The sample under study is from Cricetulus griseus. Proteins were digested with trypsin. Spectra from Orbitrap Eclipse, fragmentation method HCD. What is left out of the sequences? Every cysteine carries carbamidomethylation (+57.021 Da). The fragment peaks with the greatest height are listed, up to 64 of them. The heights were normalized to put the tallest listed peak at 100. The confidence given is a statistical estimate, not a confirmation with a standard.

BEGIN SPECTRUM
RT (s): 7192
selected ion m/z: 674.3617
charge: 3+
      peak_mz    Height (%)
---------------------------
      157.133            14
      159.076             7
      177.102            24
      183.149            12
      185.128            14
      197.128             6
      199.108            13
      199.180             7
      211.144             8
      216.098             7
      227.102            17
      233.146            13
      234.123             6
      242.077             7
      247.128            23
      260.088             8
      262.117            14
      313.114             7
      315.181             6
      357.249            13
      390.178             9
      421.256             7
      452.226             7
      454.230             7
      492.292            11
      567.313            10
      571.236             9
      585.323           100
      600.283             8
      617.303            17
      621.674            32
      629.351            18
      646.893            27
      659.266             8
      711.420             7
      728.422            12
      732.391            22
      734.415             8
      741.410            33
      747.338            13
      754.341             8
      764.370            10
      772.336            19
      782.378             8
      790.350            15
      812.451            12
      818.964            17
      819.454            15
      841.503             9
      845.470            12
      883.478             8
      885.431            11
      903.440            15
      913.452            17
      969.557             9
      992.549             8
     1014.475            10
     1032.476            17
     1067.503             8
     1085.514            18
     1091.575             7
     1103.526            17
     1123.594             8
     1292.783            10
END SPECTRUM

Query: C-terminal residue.
R = arginine.

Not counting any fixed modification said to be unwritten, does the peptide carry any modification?
No, there is none to report.

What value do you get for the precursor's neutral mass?
2020.063 Da [(m/z − 1.00728) × 3].

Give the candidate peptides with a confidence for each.
ASPESQEPLIQLVHAFVR
Confidence in the match: 0.99
Close rivals: nothing close

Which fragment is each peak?
- 159.08: b2
- 315.18: y5++
- 421.26: y3
- 492.29: y4
- 621.67: y16+++
- 629.35: y5
- 646.89: y11++
- 711.42: y12++
- 728.42: y6
- 818.96: y14++
- 841.50: y7
- 883.48: y15++
- 969.56: y8
- 1292.78: y11